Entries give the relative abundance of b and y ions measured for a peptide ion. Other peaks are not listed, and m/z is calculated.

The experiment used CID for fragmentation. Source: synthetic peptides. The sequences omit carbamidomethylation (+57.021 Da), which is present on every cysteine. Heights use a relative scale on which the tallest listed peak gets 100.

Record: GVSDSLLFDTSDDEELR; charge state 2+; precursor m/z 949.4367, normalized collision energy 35
288.2030	3	y2
359.1561	2	b4
417.2456	6	y3
446.1881	2	b5
546.2882	6	y4
559.2722	11	b6
661.3151	11	y5
672.3563	30	b7
770.3623	2	y13++
776.3421	22	y6
819.4247	33	b8
827.8758	3	y14++
863.3741	36	y7
871.3918	11	y15++
920.9260	1	y16++
934.4517	14	b9
964.4218	31	y8
1035.4993	16	b10
1079.4487	82	y9
1122.5314	7	b11
1226.5172	100	y10
1237.5583	4	b12
1339.6012	47	y11
1352.5852	3	b13
1452.6853	6	y12
1481.6278	4	b14
1539.7173	3	y13
1610.6704	3	b15
1723.7545	4	b16

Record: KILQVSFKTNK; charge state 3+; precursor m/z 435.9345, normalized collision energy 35
147.1128	2	y1
242.1863	5	b2
261.1557	1	y2
319.1870	3	y5++
335.2183	2	b6++
355.2704	4	b3
362.2034	5	y3
362.7030	7	y6++
412.2372	3	y7++
472.8000	2	b8++
476.2665	7	y8++
483.3289	4	b4
490.2984	3	y4
523.3239	3	b9++
532.8086	77	y9++
582.3973	3	b5
589.3506	100	y10++
637.3668	8	y5
724.3988	10	y6
823.4672	6	y7
951.5258	1	y8

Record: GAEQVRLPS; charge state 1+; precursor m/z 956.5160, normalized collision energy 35
386.1670	3	b4
472.2878	5	y4
485.2354	8	b5
571.3562	7	y5
641.3365	100	b6
699.4148	58	y6
754.4206	47	b7
828.4574	5	y7
851.4734	34	b8
899.4945	3	y8

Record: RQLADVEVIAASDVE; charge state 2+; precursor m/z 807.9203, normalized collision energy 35
247.1288	5	y2
362.1558	2	y3
398.2510	2	b3
449.1878	9	y4
456.2509	5	b8++
469.2881	5	b4
512.7929	15	b9++
520.2249	9	y5
548.3115	23	b10++
583.8300	37	b11++
584.3151	19	b5
591.2620	25	y6
627.3461	12	b12++
683.3835	14	b6
684.8595	63	b13++
704.3461	18	y7
734.3937	100	b14++
812.4261	4	b7
911.4945	36	b8
932.4571	7	y9
1024.5786	72	b9
1031.5255	5	y10
1095.6157	33	b10
1146.5525	2	y11
1166.6528	30	b11
1217.5896	1	y12
1253.6848	8	b12
1368.7118	11	b13

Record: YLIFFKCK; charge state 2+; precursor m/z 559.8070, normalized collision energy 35
277.1547	52	b2
307.1435	12	y2
365.1913	4	y5++
390.2387	11	b3
421.7333	59	y6++
435.2384	9	y3
478.2753	20	y7++
537.3071	9	b4
582.3068	35	y4
684.3755	3	b5
729.3752	100	y5
812.4705	2	b6
842.4593	96	y6
955.5434	4	y7
972.5012	5	b7

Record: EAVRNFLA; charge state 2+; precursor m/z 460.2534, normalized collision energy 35
201.0870	2	b2
203.1390	11	y2
228.6319	4	b4++
300.1554	2	b3
350.2074	34	y3
359.1876	13	b6++
395.7321	1	y7++
415.7296	100	b7++
570.2994	2	b5
620.3515	6	y5
717.3679	14	b6
719.4199	4	y6
830.4519	3	b7

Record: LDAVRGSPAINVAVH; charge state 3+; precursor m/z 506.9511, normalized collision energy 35
156.0768	5	y1
213.1290	1	y4++
229.1183	9	b2
255.1452	2	y2
270.1505	4	y5++
300.1554	3	b3
326.1823	25	y3
350.1928	7	b7++
362.2110	1	y7++
399.2238	6	b4
410.7374	29	y8++
425.2507	21	y4
434.2378	28	b9++
454.2534	3	y9++
482.7642	6	y10++
490.7798	38	b10++
539.2936	58	y5
547.8013	22	b11++
555.3250	2	b5
560.8147	5	y11++
597.3355	27	b12++
610.3489	8	y12++
632.8541	2	b13++
645.8675	72	y13++
652.3777	15	y6
682.3882	6	b14++
699.3784	14	b7
703.3810	100	y14++
723.4148	4	y7
820.4676	5	y8
867.4683	25	b9
980.5524	4	b10

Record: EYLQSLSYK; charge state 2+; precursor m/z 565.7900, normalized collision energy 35
293.1132	5	b2
310.1761	12	y2
363.1951	3	y6++
397.2082	53	y3
406.1973	4	b3
419.7371	24	y7++
501.2687	2	y8++
510.2922	13	y4
534.2559	4	b4
597.3243	100	y5
725.3828	42	y6
734.3719	3	b6
821.4039	2	b7
838.4669	18	y7

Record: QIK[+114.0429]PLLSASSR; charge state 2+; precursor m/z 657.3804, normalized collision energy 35
242.1499	2	b2
262.1510	2	y2
349.1830	5	y3
420.2201	7	y4
483.2926	1	b8++
484.2878	16	b3
507.2521	36	y5
536.8091	31	y9++
570.3246	2	b10++
593.3511	4	y10++
620.3362	18	y6
733.4203	2	y7
807.5087	2	b6
830.4730	100	y8
1052.6099	1	b9
1072.6110	6	y9
1139.6418	1	b10